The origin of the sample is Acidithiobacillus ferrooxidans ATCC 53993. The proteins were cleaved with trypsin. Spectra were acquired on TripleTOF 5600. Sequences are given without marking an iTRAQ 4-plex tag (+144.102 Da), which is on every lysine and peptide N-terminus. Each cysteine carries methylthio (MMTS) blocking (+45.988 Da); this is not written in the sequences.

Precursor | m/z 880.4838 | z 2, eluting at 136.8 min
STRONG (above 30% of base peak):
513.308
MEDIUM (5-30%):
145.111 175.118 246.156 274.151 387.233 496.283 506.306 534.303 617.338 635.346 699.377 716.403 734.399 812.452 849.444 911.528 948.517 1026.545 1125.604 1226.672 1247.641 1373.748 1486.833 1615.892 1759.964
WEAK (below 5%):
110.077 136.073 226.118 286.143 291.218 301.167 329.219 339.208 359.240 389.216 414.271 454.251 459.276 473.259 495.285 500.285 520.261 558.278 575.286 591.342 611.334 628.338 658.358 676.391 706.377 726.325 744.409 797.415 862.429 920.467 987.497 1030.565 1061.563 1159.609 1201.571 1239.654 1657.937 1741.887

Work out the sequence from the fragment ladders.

The neutral mass of the precursor (m/z 880.4838, 2+) is 1758.953 Da.

Series: y; read from: C-terminus; start: water plus a proton (19.018):
y1 175.118: +156.100 = R
y 513.308: +338.190 = a gap, not read here
y 628.338: +115.030 = D
y 699.377: +71.039 = A
y 812.452: +113.075 = L/I
y 911.528: +99.076 = V
y 1026.545: +115.017 = D
y 1125.604: +99.059 = V
Difference between MH+ and the last y ion: 634.36 = a gap, not read here

b-ion series, N-terminus onward, starting at 1.007 (a proton):
b1 274.151: +273.144 = E with the terminal +144.10
b2 387.233: +113.082 = L/I
b3 534.303: +147.070 = F
b4 635.346: +101.043 = T
b6 849.444: +214.098 = possibly D + V (order not shown)
b7 948.517: +99.073 = V

So far the sequence reads ELFTVDVLAD<gap 338.190>R, with masses in place of the unread parts. Read L as L or I.

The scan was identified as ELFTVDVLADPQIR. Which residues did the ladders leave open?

- PQI: calculated 338.195, observed 338.190
The whole peptide comes to 1758.964 Da, against 1758.953 measured.

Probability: 0.99
Ions assigned:
| m/z | ion |
|---|---|
| 175.12 | y1 +R |
| 513.31 | y4 +PQI |
| 628.34 | y5 +D |
| 699.38 | y6 +A |
| 812.45 | y7 +L |
| 911.53 | y8 +V |
| 1026.55 | y9 +D |
| 1125.60 | y10 +V |
| 1226.67 | y11 +T |
| 1373.75 | y12 +F |
| 1486.83 | y13 +L |
| 274.15 | b1 +E |
| 387.23 | b2 +L |
| 534.30 | b3 +F |
| 635.35 | b4 +T |
| 849.44 | b6 +VD |
| 948.52 | b7 +V |
| 1247.64 | b10 +LAD |
| 496.28 | y4-NH3 |
| 617.34 | b4-H2O |
| 716.40 | b5-H2O |
| 246.16 | a1 |
| 359.24 | a2 |
| 506.31 | a3 |
| 1759.96 | precursor |
| 226.12 | PQ internal |